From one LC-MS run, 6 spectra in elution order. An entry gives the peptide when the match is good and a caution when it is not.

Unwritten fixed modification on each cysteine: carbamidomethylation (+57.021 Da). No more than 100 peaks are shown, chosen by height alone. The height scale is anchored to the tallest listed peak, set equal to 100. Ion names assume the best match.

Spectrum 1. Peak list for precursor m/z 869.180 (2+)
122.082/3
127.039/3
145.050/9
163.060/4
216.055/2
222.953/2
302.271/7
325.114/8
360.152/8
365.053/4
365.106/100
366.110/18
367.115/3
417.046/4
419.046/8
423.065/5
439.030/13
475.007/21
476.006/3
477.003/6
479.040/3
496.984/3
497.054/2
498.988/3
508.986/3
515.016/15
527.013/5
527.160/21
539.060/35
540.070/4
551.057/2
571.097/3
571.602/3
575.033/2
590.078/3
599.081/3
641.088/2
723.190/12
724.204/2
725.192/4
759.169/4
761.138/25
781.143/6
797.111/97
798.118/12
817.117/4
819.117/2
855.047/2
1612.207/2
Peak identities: none
Proposed peptide: no peptide assigned

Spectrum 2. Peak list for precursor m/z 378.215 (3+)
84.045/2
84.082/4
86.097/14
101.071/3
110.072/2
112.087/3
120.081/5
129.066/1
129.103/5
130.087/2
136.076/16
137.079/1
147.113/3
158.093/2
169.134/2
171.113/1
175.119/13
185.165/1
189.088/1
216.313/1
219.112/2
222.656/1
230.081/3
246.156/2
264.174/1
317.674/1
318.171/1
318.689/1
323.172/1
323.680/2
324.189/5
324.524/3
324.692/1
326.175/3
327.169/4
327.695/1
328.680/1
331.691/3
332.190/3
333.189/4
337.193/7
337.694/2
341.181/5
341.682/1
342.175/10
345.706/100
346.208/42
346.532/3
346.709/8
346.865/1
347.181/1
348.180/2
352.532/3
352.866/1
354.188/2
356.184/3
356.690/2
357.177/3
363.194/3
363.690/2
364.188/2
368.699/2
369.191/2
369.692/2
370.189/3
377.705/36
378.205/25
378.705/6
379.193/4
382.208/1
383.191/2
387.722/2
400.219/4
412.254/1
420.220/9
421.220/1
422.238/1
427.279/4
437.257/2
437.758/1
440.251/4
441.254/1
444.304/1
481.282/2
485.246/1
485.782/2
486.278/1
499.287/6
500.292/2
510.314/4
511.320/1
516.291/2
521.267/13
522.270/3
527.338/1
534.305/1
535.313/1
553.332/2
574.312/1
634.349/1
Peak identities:
mz,ion
175.119,y1 +R
246.156,y2 +A
333.189,y3 +S
420.220,y4 +S
634.349,y6 +TL
317.674,y6++
499.287,b3 +RWR
158.093,y1-NH3
481.282,b3-H2O
86.097,Imm-L/I
112.087,Imm-R-NH3
421.220,y4 M+1
500.292,b3 M+1
Proposed peptide: RWRTLSSAR - 0.60

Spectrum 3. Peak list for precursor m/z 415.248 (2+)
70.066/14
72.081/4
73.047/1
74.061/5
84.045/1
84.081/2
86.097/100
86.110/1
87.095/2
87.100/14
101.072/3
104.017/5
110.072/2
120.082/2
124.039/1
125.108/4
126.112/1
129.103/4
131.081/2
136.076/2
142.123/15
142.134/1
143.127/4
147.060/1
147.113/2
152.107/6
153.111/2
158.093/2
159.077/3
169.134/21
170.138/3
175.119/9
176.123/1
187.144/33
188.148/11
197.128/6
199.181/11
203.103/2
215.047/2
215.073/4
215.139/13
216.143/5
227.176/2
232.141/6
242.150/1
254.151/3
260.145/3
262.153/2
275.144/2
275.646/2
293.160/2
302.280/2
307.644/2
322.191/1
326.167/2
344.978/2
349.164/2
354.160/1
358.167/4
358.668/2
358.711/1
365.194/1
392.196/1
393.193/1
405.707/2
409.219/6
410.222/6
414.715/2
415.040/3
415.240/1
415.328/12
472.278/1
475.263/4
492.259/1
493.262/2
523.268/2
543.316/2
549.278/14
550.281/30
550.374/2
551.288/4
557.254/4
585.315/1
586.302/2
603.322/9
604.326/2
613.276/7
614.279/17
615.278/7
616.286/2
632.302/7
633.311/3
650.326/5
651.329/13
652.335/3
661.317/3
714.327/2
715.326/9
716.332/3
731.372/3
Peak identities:
mz,ion
175.119,y1 +R
262.153,y2 +S
475.263,y4 +NV
603.322,y5 +Q
358.711,y6++ +L
227.176,b2 +LL
158.093,y1-NH3
585.315,y5-H2O
586.302,y5-NH3
293.160,y5-H2O++
199.181,a2
72.081,Imm-V
84.045,Imm-Q-NH3
86.097,Imm-L/I
101.072,Imm-Q
87.100,Imm-L/I M+1
176.123,y1 M+1
604.326,y5 M+1
Proposed peptide: LLQNVSR - 0.90

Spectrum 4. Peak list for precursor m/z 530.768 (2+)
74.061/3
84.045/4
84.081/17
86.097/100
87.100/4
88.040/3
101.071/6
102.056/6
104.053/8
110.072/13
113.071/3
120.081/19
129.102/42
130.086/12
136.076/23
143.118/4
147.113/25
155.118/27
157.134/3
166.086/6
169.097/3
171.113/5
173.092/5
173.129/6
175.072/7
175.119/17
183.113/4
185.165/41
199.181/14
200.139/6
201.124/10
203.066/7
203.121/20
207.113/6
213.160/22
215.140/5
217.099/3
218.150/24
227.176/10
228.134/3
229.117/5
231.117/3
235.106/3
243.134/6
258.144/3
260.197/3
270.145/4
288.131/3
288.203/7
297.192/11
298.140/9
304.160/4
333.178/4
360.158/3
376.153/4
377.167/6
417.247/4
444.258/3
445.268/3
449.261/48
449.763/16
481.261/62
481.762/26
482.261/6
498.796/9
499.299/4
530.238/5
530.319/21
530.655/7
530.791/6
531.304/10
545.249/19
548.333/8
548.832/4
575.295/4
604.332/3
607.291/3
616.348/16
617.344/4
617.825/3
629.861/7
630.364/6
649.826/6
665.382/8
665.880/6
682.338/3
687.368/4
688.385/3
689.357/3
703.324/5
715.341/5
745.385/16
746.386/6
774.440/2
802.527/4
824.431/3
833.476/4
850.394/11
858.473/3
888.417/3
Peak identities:
mz,ion
175.119,y1 +R
304.160,y2 +E
417.247,y3 +I
616.348,y5 +AQ
745.385,y6 +E
858.473,y7 +L
203.066,b2 +DS
298.140,b3-H2O
88.040,a1
175.072,a2
84.045,Imm-E-H2O
86.097,Imm-L/I
101.071,Imm-Q
102.056,Imm-E
87.100,Imm-L/I M+1
746.386,y6 M+1
Proposed peptide: DSLEAQIER - 0.65

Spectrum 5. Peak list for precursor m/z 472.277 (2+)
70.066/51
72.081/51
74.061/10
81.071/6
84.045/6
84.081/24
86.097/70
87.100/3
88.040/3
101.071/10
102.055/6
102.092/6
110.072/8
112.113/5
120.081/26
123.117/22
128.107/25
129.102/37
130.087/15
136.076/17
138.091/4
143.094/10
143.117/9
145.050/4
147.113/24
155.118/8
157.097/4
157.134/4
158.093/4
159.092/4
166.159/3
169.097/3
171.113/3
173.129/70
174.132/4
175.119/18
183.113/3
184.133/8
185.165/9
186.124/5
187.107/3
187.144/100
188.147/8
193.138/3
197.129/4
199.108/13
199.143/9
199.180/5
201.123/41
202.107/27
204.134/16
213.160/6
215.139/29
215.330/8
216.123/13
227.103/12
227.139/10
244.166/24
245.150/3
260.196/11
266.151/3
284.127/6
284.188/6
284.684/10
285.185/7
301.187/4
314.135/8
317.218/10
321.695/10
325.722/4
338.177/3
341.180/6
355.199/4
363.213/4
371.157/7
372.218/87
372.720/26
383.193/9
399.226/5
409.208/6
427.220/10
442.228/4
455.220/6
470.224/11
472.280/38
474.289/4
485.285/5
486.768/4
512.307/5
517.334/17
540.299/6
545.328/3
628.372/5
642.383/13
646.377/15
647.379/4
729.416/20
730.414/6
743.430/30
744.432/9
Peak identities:
mz,ion
147.113,y1 +K
204.134,y2 +G
317.218,y3 +L
517.334,y5 +SL
646.377,y6 +E
743.430,y7 +P
372.218,y7++
201.123,b2 +VT
427.220,b4 +PE
129.102,y1-H2O
130.087,y1-NH3
186.124,y2-H2O
187.107,y2-NH3
628.372,y6-H2O
363.213,y7-H2O++
183.113,b2-H2O
409.208,b4-H2O
173.129,a2
399.226,a4
472.280,p++
143.117,int. LG-CO
171.113,int. LG
199.108,int. TP
227.103,int. PE
314.135,int. PES
540.299,int. PESLL
70.066,Imm-P
72.081,Imm-V
74.061,Imm-T
84.045,Imm-E-H2O
84.081,Imm-K-NH3
86.097,Imm-L/I
102.055,Imm-E
87.100,Imm-L/I M+1
174.132,a2 M+1
372.720,y7++ M+1
647.379,y6 M+1
744.432,y7 M+1
Proposed peptide: VTPESLLGK - 0.95

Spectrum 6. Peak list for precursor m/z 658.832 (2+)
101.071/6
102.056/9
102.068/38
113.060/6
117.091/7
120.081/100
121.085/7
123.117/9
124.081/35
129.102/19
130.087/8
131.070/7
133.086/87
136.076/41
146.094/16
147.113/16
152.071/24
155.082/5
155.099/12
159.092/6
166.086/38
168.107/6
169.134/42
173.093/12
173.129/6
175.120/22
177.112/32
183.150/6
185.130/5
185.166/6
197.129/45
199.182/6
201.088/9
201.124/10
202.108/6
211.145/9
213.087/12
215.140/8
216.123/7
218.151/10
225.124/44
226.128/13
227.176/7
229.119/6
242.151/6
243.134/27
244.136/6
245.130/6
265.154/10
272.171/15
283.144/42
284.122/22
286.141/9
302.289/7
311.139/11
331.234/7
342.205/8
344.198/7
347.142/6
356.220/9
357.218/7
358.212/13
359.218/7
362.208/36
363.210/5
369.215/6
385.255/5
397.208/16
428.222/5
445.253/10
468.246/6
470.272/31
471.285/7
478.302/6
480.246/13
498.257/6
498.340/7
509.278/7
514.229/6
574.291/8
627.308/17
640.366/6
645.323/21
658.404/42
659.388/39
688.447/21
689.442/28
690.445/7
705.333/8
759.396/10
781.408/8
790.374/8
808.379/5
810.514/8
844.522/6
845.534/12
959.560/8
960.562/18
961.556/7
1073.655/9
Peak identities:
mz,ion
166.086,y1 +F
265.154,y2 +V
362.208,y3 +P
509.278,y4 +F
311.139,b2 +FY
808.379,b7
344.198,y3-H2O
790.374,b7-H2O
283.144,a2
284.122,int. PDA
397.208,int. PDAL
498.257,int. PDALT
645.323,int. PDALTF
120.081,Imm-F
136.076,Imm-Y
121.085,Imm-F M+1
363.210,y3 M+1
Proposed peptide: FYPDALTFPVF - 0.85

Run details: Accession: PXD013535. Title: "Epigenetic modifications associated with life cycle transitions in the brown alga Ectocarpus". In terms of species, the sample is from Ectocarpus siliculosus. Recorded for this sample: strain: Ec32; material: histones from isolated nuclei; extract: acid-extracted histones, SDS-PAGE gel band, protease digest. The proteins were cleaved with trypsin. The spectra come from Q Exactive HF-X, and fragmentation was by HCD.